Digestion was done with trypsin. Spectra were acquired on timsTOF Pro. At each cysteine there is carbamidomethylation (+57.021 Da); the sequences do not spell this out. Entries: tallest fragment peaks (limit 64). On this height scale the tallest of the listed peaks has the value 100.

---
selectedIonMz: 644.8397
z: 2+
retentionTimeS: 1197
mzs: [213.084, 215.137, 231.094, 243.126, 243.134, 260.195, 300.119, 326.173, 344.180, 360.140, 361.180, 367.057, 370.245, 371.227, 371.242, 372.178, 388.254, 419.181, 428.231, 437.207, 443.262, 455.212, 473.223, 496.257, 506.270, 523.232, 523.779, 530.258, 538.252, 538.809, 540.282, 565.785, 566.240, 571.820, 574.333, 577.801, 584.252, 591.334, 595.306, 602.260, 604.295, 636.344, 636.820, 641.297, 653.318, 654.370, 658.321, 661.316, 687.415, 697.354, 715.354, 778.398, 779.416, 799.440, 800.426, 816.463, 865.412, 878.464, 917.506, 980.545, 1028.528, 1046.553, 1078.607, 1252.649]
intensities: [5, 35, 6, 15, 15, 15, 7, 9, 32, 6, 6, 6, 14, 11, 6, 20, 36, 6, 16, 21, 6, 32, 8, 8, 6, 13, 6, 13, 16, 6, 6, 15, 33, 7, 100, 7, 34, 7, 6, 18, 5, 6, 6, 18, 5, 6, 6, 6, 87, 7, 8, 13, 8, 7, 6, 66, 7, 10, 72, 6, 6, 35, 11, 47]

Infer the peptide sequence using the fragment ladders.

With m/z 644.8397 and charge 2+, the precursor has a neutral mass of 1287.665 Da.

Reading from the C-terminal end, the y series starts at water plus a proton (19.018):
y2 260.195: +241.177 = maybe K + L/I; order not shown
y3 388.254: +128.059 = Q
y4 574.333: +186.079 = W
y5 687.415: +113.082 = L/I
y6 816.463: +129.048 = E
y7 917.506: +101.043 = T
y8 1046.553: +129.047 = E
From the final y ion to the whole peptide (MH+): 242.12 = maybe E + L/I, or K + N, or N + Q; order not shown

The b ladder begins at 1.007 (a proton) and is read from the N-terminus:
b2 243.134: +242.127 = maybe E + L/I, or K + N; order not shown
b3 372.178: +129.044 = E
b4 473.223: +101.045 = T
b5 602.260: +129.037 = E
b6 715.354: +113.094 = L/I

These steps get as far as [242.127 Da]ETELWQ[241.177 Da], leaving the gaps open. L is written for L/I.

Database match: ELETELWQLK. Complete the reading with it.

The gap of 242.127 is EL, calculated 242.127.
The gap of 241.177 is LK, calculated 241.179.
Whole peptide: calculated 1287.671 Da, measured 1287.665.

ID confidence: very strong, 99%
Identified fragments:
ion	m/z
a2	215.137
b2	243.134
y2	260.195
a3	344.180
int(ETE)	360.140
y3-H2O	370.245
y3-NH3	371.227
b3	372.178
y3	388.254
int(LWQ)	428.231
b4-H2O	455.212
b4	473.223
y8++	523.779
int(TELW)	530.258
y4	574.333
b5-H2O	584.252
b5	602.260
y5	687.415
b6	715.354
y6-NH3	799.440
y6	816.463
y7	917.506
y8-H2O	1028.528
y8	1046.553